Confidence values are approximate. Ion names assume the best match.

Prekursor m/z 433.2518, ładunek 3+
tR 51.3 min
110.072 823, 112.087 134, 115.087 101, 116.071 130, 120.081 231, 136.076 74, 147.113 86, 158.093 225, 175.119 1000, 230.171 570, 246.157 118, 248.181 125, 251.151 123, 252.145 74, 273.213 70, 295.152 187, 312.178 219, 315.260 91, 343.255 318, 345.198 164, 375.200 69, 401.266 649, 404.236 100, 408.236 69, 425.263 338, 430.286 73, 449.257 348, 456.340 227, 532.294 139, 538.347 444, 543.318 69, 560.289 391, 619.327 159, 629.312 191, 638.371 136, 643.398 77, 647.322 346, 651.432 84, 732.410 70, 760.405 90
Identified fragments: 110.072 (imm. H) | 112.087 (imm. R-NH3) | 158.093 (y1-NH3) | 175.119 (y1) | 230.171 (whole tag) | 251.151 (internal-LH) | 295.152 (y2-NH3) | 312.178 (y2) | 345.198 (b1) | 404.236 (a2) | 408.236 (y3-NH3) | 425.263 (y3) | 532.294 (a3) | 538.347 (y4) | 560.289 (b3) | 619.327 (a4) | 629.312 (b4-H2O) | 647.322 (b4) | 651.432 (y5) | 732.410 (a5) | 760.405 (b5)
Putative peptide: [+229.1629]-DSQSLLLHR
Estimated probability: 0.99
Molecular formula: C53[13C]4H97N16[15N]O17
Monoisotopic mass: 1296.7353 Da
Precursor error: -1.3 ppm
Species: Drosophila melanogaster
Order not fixed by the main ion series: S2-Q3

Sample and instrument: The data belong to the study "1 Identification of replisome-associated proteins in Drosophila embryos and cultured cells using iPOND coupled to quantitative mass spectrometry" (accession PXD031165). The sample derives from Drosophila melanogaster. Conditions of this sample: extract: iPOND streptavidin pull-down of EdU-labelled nascent chromatin; multiplexed conditions: EdU pulse and thymidine chase replicates. enzyme=trypsin. The method of fragmentation was HCD.